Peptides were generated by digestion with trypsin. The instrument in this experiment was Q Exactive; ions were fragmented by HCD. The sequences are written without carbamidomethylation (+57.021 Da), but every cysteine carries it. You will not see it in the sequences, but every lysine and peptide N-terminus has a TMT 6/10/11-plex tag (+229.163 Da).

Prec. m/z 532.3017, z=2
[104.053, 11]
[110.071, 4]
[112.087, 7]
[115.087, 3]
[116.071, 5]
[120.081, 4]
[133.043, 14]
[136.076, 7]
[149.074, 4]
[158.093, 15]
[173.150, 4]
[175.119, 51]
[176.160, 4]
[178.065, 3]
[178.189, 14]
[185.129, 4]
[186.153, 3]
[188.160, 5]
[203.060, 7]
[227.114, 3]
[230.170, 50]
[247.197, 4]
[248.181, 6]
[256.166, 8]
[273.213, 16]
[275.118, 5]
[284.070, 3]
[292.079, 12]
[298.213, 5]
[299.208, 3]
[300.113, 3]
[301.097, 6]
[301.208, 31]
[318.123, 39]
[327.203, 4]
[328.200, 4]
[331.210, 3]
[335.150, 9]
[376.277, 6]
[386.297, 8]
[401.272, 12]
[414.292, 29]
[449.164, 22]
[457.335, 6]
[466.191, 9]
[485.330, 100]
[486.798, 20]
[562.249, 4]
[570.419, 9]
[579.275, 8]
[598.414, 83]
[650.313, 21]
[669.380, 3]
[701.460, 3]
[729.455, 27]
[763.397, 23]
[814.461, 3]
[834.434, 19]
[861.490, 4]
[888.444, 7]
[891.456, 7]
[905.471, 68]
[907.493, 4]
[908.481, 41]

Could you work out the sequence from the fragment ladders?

Precursor (2+) at m/z 532.3017: neutral mass 1062.589 Da.

We read the y series from the C-terminus, starting from water plus a proton (19.018):
y1 175.119: +156.101 = R
y2 335.150: +160.031 = C(+57.02)
y3 466.191: +131.041 = M
y4 579.275: +113.084 = L/I
y5 650.313: +71.038 = A
y6 763.397: +113.084 = L/I
From the last y ion to the intact peptide (MH+): 300.20 = A with the terminal +229.16

b ladder, read from the N-terminal end, beginning with a proton (1.007):
b1 301.208: +300.201 = A with the terminal +229.16
b2 414.292: +113.084 = L/I
b3 485.330: +71.038 = A
b4 598.414: +113.084 = L/I
b5 729.455: +131.041 = M
Delta (MH+ - H2O - last b): 316.13 = possibly C(+57.02) + R (order not shown)

The assignment is ALAIMCR, and calculation gives its mass as 1062.588 Da. Note that the steps do not separate L from I.

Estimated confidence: 99%
Annotation: 175.119 -> y1 | 335.150 -> y2 | 466.191 -> y3 | 579.275 -> y4 | 650.313 -> y5 | 763.397 -> y6 | 301.208 -> b1 | 414.292 -> b2 | 485.330 -> b3 | 598.414 -> b4 | 729.455 -> b5 | 158.093 -> y1-NH3 | 318.123 -> y2-NH3 | 449.164 -> y3-NH3 | 562.249 -> y4-NH3 | 273.213 -> a1 | 386.297 -> a2 | 457.335 -> a3 | 570.419 -> a4 | 701.460 -> a5 | 185.129 -> internal-LA | 292.079 -> internal-MC | 298.213 -> internal-LAI | 104.053 -> imm M | 112.087 -> imm R-NH3 | 133.043 -> imm C(cam) | 230.170 -> whole tag